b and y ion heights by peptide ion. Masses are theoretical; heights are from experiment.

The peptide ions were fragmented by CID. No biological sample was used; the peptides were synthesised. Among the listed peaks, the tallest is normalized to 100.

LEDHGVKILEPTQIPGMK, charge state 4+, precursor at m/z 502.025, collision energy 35
147.113 1 y1
216.617 14 y4^2
243.134 14 b2
248.114 1 b4^2
260.473 7 b7^3
273.159 4 y5^2
278.153 3 y2
298.168 1 b8^3
326.158 2 b6^2
335.175 3 y3
337.189 8 y6^2
358.161 12 b3
378.877 4 b10^3
390.206 6 b7^2
411.228 13 b11^3
432.228 100 y4
436.239 30 y8^2
444.910 95 b12^3
446.748 11 b8^2
452.264 5 y12^3
485.286 22 y13^3
487.596 24 b13^3
495.220 3 b4
503.290 1 b9^2
525.291 16 b14^3
545.312 32 y5
549.980 2 y15^3
552.241 5 b5
557.302 4 y10^2
557.642 4 b15^3
567.811 22 b10^2
576.649 10 b16^3
588.322 5 y16^3
613.844 10 y11^2
616.338 11 b11^2
620.329 9 b17^3
631.336 10 y17^3
651.310 12 b6
666.862 27 b12^2
673.370 34 y6
727.426 2 y13^2
730.891 61 b13^2
774.418 3 y7
779.405 9 b7
787.433 12 b14^2
824.466 1 y15^2
864.470 1 b16^2
871.471 1 y8
892.489 2 b8
946.501 1 y17^2
1005.573 1 b9
1113.597 1 y10
1134.615 1 b10
1231.668 1 b11

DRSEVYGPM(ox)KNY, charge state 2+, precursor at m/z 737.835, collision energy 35
272.135 3 b2
296.124 7 y2
359.167 2 b3
404.185 1 b7^2
424.219 12 y3
444.700 1 y7^2
452.712 3 b8^2
488.210 30 b4
494.234 1 y8^2
526.229 3 b9^2
558.755 24 y9^2
571.254 3 y4
587.278 67 b5
590.277 9 b10^2
602.271 2 y10^2
647.298 100 b11^2
668.307 17 y5
680.322 100 y11^2
725.329 33 y6
750.342 97 b6
807.363 58 b7
888.392 33 y7
904.416 5 b8
987.460 29 y8
1051.451 52 b9
1116.503 7 y9
1179.546 30 b10
1203.535 5 y10
1293.589 1 b11

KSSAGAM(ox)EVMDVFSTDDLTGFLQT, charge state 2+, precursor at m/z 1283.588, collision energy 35
374.203 3 b4
431.225 1 b5
502.262 13 b6
508.277 2 y4
565.298 9 y5
649.297 9 b7
666.346 30 y6
685.310 4 b13^2
728.826 3 b14^2
778.340 6 b8
779.350 13 b15^2
779.430 13 y7
836.863 5 b16^2
877.408 7 b9
894.377 11 b17^2
894.457 11 y8
1001.443 16 b19^2
1008.449 51 b10
1009.484 25 y9
1103.488 29 b21^2
1110.531 18 y10
1123.476 30 b11
1160.030 60 b22^2
1197.563 70 y11
1222.544 100 b12
1344.632 46 y12
1369.613 96 b13
1443.700 6 y13
1456.645 11 b14
1557.692 25 b15
1558.727 26 y14
1672.719 19 b16
1689.768 3 y15
1787.746 21 b17
1788.836 19 y16
1900.830 21 b18
1917.879 3 y17

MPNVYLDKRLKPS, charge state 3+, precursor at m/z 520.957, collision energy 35
203.103 3 y2
222.644 1 y4^2
229.101 1 b2
331.198 1 y3
343.143 1 b3
364.742 100 y6^2
422.256 1 y7^2
442.212 3 b4
444.282 1 y4
478.798 2 y8^2
481.244 1 b8^2
559.295 1 b9^2
560.330 15 y9^2
600.383 1 y5
605.275 1 b5
609.864 5 y10^2
666.885 23 y11^2
679.884 5 b11^2
715.412 77 y12^2
718.359 1 b6
728.411 3 b12^2
728.478 3 y6
833.386 21 b7
843.505 1 y7
1119.652 1 y9

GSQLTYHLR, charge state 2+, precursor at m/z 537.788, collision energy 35
175.119 8 y1
273.119 16 b3
288.203 19 y2
345.190 1 y5^2
386.203 10 b4
394.190 7 b7^2
401.732 6 y6^2
425.262 36 y3
465.761 22 y7^2
487.251 17 b5
509.277 13 y8^2
588.325 58 y4
650.314 6 b6
689.373 100 y5
787.373 12 b7
802.457 61 y6
900.457 18 b8
930.516 6 y7

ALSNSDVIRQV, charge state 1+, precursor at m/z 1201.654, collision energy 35
386.203 3 b4
402.246 3 y3
473.235 2 b5
515.330 19 y4
588.262 5 b6
614.398 100 y5
687.331 8 b7
729.425 8 y6
800.415 6 b8
816.457 7 y7
930.500 5 y8
956.516 57 b9
1017.532 11 y9
1084.575 29 b10
1130.616 3 y10

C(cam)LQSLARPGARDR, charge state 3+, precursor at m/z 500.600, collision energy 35
175.119 17 y1
259.146 2 y4^2
274.122 9 b2
290.146 2 y2
336.183 4 y6^2
402.181 13 b3
414.233 8 y7^2
415.221 12 b7^2
446.247 3 y3
449.752 8 y8^2
463.747 5 b8^2
489.213 42 b4
492.258 100 b9^2
506.294 1 y9^2
517.284 2 y4
549.810 18 y10^2
574.306 4 y5
602.297 3 b5
605.827 22 b11^2
613.839 19 y11^2
663.341 54 b12^2
670.381 2 y12^2
671.358 6 y6
673.334 5 b6
827.459 6 y7
829.435 1 b7
898.497 1 y8
983.509 1 b9
1011.581 1 y9
1054.546 1 b10
1226.671 1 y11

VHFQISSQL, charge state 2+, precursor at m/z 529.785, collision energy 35
237.135 7 b2
256.634 1 b4^2
260.160 13 y2
313.176 1 b5^2
347.193 17 y3
356.692 10 b6^2
384.203 5 b3
400.208 9 b7^2
434.225 49 y4
464.238 61 b8^2
480.251 1 y8^2
512.262 61 b4
547.309 12 y5
625.346 100 b5
675.367 2 y6
712.378 44 b6
799.410 16 b7
822.436 9 y7
927.468 32 b8
959.495 1 y8

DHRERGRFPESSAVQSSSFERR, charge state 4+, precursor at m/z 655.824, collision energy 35
203.115 1 y4^3
205.101 1 b3^2
232.117 1 b5^3
232.126 1 y5^3
251.125 1 b6^3
253.093 1 b2
261.137 1 y6^3
290.147 1 y7^3
303.158 1 b7^3
304.169 1 y4^2
331.220 1 y2
347.673 1 b5^2
347.685 1 y5^2
352.181 1 b8^3
376.183 1 b6^2
384.532 1 b9^3
389.535 1 y10^3
391.201 2 y6^2
409.194 1 b3
418.546 1 y11^3
427.546 1 b10^3
434.717 1 y7^2
447.557 1 y12^3
454.234 1 b7^2
456.557 1 b11^3
460.263 1 y3
485.568 1 b12^3
490.571 1 y13^3
498.746 1 y8^2
509.247 1 b13^3
522.922 1 y14^3
527.768 1 b8^2
538.237 1 b4
542.269 1 b14^3
548.281 1 y9^2
571.945 1 y15^3
576.294 1 b9^2
583.799 1 y10^2
584.956 1 b15^3
607.331 1 y4
613.966 1 b16^3
627.315 100 y11^2
640.816 6 b10^2
642.977 13 b17^3
642.985 13 y17^3
670.831 2 y12^2
671.988 1 b18^3
694.338 1 b5
694.363 1 y5
727.848 1 b12^2
735.353 1 y13^2
738.033 1 y19^3
751.359 1 b6
763.366 1 b13^2
781.395 1 y6
783.879 5 y14^2
812.901 1 b14^2
816.058 3 b21^3
835.753 1 y21^3
857.413 3 y15^2
868.427 1 y7
876.930 1 b15^2
907.461 1 b7
920.446 1 b16^2
935.464 1 y16^2
996.486 1 y8
1007.478 1 b18^2
1042.025 1 y18^2
1054.529 1 b8
1081.012 1 b19^2
1095.554 1 y9
1106.546 1 y19^2
1145.533 3 b20^2
1151.582 1 b9
1166.591 1 y10
1184.597 1 y20^2
1223.584 1 b21^2
1253.623 1 y11
1280.624 1 b10
1340.655 1 y12
1566.751 1 y14
1624.794 1 b14
1752.852 1 b15

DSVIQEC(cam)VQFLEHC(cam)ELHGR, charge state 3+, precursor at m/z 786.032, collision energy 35
232.140 1 y2
302.135 5 b3
306.167 1 y5^2
369.199 1 y3
386.182 1 y6^2
415.219 5 b4
454.711 2 y7^2
482.283 1 y4
519.233 1 y8^2
543.277 1 b5
575.775 3 y9^2
611.326 1 y5
649.309 4 y10^2
672.320 3 b6
713.338 9 y11^2
762.872 6 y12^2
771.357 3 y6
793.369 1 b13^2
832.351 1 b7
842.888 27 y13^2
873.385 1 b14^2
907.409 59 y14^2
908.416 9 y7
931.419 1 b8
937.906 1 b15^2
971.438 100 y15^2
994.448 1 b16^2
1027.980 68 y16^2
1037.458 1 y8
1059.478 1 b9
1062.978 2 b17^2
1077.515 6 y17^2
1091.488 2 b18^2
1150.542 1 y9
1206.546 1 b10
1297.611 1 y10
1319.630 1 b11
1425.669 1 y11
1448.673 1 b12
1585.732 1 b13
1745.762 1 b14
1874.805 1 b15